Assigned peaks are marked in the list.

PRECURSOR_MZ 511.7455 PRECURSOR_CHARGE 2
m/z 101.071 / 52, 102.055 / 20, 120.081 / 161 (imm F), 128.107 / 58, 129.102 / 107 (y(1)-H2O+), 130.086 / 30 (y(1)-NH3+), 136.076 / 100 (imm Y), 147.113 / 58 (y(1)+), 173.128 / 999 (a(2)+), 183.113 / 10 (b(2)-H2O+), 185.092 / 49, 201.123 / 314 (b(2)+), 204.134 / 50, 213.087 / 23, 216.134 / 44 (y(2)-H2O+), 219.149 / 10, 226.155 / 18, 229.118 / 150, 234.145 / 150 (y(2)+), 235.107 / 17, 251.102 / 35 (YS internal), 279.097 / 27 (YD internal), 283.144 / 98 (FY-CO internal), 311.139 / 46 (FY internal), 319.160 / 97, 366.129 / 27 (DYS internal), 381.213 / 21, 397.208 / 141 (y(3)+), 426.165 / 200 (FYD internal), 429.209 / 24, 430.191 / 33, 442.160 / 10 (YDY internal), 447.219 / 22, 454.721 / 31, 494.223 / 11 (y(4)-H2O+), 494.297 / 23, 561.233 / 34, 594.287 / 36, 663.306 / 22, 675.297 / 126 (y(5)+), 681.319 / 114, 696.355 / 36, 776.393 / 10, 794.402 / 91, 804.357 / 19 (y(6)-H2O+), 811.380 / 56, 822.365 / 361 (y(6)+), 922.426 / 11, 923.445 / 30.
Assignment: TVFYDYSK (confidence 0.99)
PTMs: none
Error: +0.8 ppm
Intensity explained: 73%
Bond coverage: 5 of 7
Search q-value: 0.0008
Observed mass: 1021.476 Da

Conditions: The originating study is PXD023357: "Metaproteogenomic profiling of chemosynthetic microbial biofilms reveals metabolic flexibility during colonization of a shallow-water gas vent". Conditions of this sample: organism: microbial mat metagenome (Epsilon- and Gammaproteobacteria); material: filamentous microbial biofilm; setting: shallow-water marine gas vent, about 3 m depth; extract: total protein, Laemmli buffer and urea, in-gel trypsin digest; method: label-free nanoLC-MS/MS, C18, Q Exactive HF, data-dependent acquisition. Protein cleavage by trypsin.